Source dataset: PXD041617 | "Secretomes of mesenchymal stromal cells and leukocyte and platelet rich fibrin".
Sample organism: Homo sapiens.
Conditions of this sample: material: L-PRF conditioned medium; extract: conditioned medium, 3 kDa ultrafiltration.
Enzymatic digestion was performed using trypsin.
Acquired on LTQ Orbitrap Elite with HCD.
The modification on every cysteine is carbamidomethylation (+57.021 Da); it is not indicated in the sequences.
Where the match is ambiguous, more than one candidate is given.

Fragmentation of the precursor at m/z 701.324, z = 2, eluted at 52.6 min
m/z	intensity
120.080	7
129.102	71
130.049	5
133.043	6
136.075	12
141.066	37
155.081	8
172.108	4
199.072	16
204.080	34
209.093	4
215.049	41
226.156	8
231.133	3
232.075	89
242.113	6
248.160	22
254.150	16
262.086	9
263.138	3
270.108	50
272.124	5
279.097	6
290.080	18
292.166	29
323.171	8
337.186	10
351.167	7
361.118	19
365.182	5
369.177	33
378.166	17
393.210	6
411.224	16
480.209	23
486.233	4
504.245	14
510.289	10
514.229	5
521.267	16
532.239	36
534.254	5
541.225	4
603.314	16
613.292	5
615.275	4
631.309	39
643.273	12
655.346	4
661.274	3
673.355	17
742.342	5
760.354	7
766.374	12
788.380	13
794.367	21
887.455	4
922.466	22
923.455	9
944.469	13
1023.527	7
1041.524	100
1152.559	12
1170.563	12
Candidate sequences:
* ACEPGVDYVYKT (0.99)
Theoretical neutral mass: 1400.6282 Da
Backbone bonds with an ion: 9 of 11
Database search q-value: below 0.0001
Order not fixed by the main ion series: A1-C2, K11-T12
Peak assignments:
immonium C(cam): 133.043
immonium Y: 136.075
a2+: 204.080
y2-NH3+: 231.133
b2+: 232.075
y2+: 248.160
internal-PGV: 254.150
internal-GVD: 272.124
b3+: 361.118
internal-PGVD: 369.177
internal-VDY: 378.166
y3-H2O+: 393.210
y3+: 411.224
y4+: 510.289
y9++: 521.267
internal-PGVDY: 532.239
internal-DYVY: 541.225
internal-PGVDYV: 631.309
y5-H2O+: 655.346
y5+: 673.355
y6+: 788.380
y7+: 887.455
y8+: 944.469
y9-H2O+: 1023.527
y9+: 1041.524
y10-H2O+: 1152.559
y10+: 1170.563